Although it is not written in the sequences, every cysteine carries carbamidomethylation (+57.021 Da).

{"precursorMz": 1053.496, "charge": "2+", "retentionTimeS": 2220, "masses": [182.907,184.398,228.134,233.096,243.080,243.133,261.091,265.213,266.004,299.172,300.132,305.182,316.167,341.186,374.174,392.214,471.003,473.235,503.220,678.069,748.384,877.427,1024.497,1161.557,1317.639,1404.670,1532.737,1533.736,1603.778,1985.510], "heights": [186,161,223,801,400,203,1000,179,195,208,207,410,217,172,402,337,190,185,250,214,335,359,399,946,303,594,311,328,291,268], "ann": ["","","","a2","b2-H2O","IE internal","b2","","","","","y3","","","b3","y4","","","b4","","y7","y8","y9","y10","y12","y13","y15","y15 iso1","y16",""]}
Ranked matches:
1) [Acetyl]-SMIEAGASGVHFEDQLSSAK	0.90
Modified residues: acetylation on the N-terminus
Chemical formula: C89H140N24O33S
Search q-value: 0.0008
Neutral mass: 2104.977 Da

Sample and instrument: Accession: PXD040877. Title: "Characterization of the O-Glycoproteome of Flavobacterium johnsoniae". Organism: Flavobacterium johnsoniae UW101. The sample: strain: UW101; extract: SDS-PAGE gel bands, trypsin digest. Protease used: trypsin. MS instrument: Orbitrap Fusion Lumos.